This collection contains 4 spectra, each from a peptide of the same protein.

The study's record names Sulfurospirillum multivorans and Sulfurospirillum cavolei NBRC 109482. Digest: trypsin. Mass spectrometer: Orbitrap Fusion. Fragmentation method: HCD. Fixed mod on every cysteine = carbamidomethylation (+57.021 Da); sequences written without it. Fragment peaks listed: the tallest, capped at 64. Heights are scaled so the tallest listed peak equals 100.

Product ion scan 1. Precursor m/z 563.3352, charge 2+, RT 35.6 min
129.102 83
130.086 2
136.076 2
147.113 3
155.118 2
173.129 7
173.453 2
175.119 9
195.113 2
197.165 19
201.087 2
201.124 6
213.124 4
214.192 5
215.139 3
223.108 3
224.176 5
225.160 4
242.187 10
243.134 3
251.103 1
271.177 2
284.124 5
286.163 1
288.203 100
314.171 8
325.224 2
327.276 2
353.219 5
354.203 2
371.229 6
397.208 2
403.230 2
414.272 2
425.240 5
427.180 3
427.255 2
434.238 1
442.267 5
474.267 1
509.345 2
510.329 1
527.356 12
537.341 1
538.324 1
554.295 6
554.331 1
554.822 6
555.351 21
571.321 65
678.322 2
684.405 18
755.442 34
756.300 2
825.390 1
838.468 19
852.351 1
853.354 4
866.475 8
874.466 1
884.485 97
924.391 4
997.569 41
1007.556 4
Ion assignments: [(288.203, "y2+"), (884.485, "y8+"), (571.321, "y5+"), (997.569, "y9+"), (755.442, "y7+"), (555.351, "b5+"), (838.468, "b8+"), (684.405, "y6+"), (527.356, "a5+"), (242.187, "b2+"), (175.119, "y1+"), (314.171, "IEA internal"), (866.475, "y8-H2O+"), (371.229, "b3+"), (554.822, "parent-NH3++"), (554.295, "y5-NH3+"), (442.267, "b4+"), (224.176, "b2-H2O+"), (353.219, "b3-H2O+"), (214.192, "a2+"), (284.124, "PAD internal"), (425.240, "b4-NH3+"), (225.160, "b2-NH3+"), (243.134, "IE internal"), (215.139, "IE-CO internal"), (271.177, "y2-NH3+"), (414.272, "a4+"), (354.203, "b3-NH3+"), (201.087, "EA internal"), (397.208, "LPAD internal"), (427.255, "IEAL internal"), (403.230, "y3+"), (538.324, "b5-NH3+"), (537.341, "b5-H2O+"), (286.163, "y5++"), (474.267, "y4+"), (554.331, "parent-H2O++")]
Top hit: KIEALPADLR
Certainty: very strong, 99%

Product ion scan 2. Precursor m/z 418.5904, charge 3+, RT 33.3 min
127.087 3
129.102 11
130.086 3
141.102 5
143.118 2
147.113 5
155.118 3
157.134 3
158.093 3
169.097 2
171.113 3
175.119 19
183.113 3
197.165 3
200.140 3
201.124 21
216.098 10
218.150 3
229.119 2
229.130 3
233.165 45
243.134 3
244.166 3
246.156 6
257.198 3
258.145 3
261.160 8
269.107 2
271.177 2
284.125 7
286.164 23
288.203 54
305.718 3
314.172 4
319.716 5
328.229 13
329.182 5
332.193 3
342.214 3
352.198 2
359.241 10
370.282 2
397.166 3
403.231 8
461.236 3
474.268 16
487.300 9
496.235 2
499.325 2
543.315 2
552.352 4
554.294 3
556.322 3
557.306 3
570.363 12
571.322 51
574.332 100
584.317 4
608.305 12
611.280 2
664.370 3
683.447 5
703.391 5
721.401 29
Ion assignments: [(288.203, "y2+"), (571.322, "y5+"), (286.164, "y5++"), (175.119, "y1+"), (474.268, "y4+"), (570.363, "b5+"), (129.102, "b2++"), (403.231, "y3+"), (284.125, "PAD internal"), (683.447, "b6+"), (314.172, "IEA internal"), (552.352, "b5-H2O+"), (158.093, "y1-NH3+"), (257.198, "b2+"), (554.294, "y5-NH3+"), (370.282, "b3+"), (271.177, "y2-NH3+"), (499.325, "b4+")]
Top hit: KKIEALPADLR
Certainty: very strong, 99%
Probably co-isolated: LFSQIAR [z=2] - y2+ 246.156, b2+ 261.160, y3+ 359.241, y4+ 487.300, y5+ 574.332, y6+ 721.401

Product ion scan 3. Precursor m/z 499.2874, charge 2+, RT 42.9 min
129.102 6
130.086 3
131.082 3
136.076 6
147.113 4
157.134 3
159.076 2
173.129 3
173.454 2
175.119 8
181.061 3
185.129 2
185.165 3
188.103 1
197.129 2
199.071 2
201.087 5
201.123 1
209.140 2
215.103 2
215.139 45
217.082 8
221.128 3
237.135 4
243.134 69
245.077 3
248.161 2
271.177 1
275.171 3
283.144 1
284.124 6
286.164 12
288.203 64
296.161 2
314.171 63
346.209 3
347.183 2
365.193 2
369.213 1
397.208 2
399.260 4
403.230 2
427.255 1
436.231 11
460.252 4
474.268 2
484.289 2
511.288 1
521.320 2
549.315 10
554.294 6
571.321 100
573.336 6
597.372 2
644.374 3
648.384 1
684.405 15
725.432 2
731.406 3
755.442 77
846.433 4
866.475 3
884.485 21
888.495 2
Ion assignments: [(571.321, "y5+"), (755.442, "y7+"), (243.134, "b2+"), (288.203, "y2+"), (314.171, "b3+"), (215.139, "a2+"), (884.485, "y8+"), (684.405, "y6+"), (286.164, "y5++"), (175.119, "y1+"), (554.294, "y5-NH3+"), (284.124, "PAD internal"), (201.087, "EA internal"), (399.260, "a4+"), (866.475, "y8-H2O+"), (157.134, "AL-CO internal"), (474.268, "y4+"), (397.208, "LPAD internal"), (403.230, "y3+"), (296.161, "b3-H2O+"), (185.129, "AL internal"), (271.177, "y2-NH3+"), (427.255, "b4+")]
Top hit: IEALPADLR
Certainty: very strong, 99%
Probably co-isolated: DENTFYQLHVTK [z=3] - y1+ 147.113, b2+ 245.077, y2+ 248.161, y4+ 484.289, y5+ 597.372, y6+ 725.432, y7+ 888.495

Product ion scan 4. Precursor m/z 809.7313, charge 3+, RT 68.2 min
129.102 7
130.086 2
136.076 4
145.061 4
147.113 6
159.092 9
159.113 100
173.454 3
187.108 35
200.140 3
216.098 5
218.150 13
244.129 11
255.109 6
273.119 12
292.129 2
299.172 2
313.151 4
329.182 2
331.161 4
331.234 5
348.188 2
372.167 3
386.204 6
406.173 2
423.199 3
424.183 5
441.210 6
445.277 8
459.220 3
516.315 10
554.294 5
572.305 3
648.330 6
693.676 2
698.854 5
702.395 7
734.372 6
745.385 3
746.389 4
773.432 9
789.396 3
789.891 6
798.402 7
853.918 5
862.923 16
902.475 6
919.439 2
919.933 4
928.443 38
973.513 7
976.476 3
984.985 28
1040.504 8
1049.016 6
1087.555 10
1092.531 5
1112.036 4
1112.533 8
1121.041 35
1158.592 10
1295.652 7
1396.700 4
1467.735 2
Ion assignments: [(159.113, "a2+"), (928.443, "y17++"), (187.108, "b2+"), (1121.041, "y21++"), (984.985, "y18++"), (862.923, "y16++"), (218.150, "y2+"), (273.119, "GSQ internal"), (244.129, "b3+"), (1158.592, "y11+"), (1087.555, "y10+"), (516.315, "y5+"), (159.092, "W immonium"), (773.432, "y7+"), (1112.533, "y21-NH3++"), (445.277, "y4+"), (1040.504, "y19-NH3++"), (702.395, "y6+"), (798.402, "y15++"), (973.513, "y9+"), (1295.652, "y12+"), (129.102, "y1-H2O+"), (255.109, "GSQ-H2O internal"), (386.204, "GSQL internal"), (789.891, "y15-NH3++"), (147.113, "y1+"), (648.330, "y12++"), (1049.016, "y19++"), (441.210, "b5-H2O+"), (902.475, "y8+"), (734.372, "y14++"), (331.234, "y3+"), (216.098, "SQ internal"), (853.918, "y16-H2O++"), (554.294, "b6-H2O+"), (1092.531, "y20++"), (698.854, "y13++"), (331.161, "b4+"), (1396.700, "y13+"), (145.061, "GS internal"), (1112.036, "y21-H2O++"), (919.933, "y17-NH3++"), (313.151, "b4-H2O+"), (200.140, "y2-H2O+"), (459.220, "b5+"), (976.476, "y18-NH3++"), (789.396, "y15-H2O++"), (372.167, "WAN internal"), (572.305, "b6+"), (1467.735, "y14+"), (329.182, "SQL internal"), (130.086, "y1-NH3+"), (299.172, "ANI internal"), (919.439, "y17-H2O++")]
Top hit: SVGSQLMEQATHANAEAWANIAK
Certainty: very strong, 99%

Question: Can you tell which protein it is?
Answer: Periplasmic monocarboxylate binding protein of TRAP transport system (SMUL_1915, A0AA86E018, Sulfurospirillum multivorans).

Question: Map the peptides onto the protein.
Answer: KKIEALPADLR (246-256), KIEALPADLR (247-256), IEALPADLR (248-256), SVGSQLMEQATHANAEAWANIAK (265-287).

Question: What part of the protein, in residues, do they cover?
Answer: That is 34 of 354 residues, so 10%.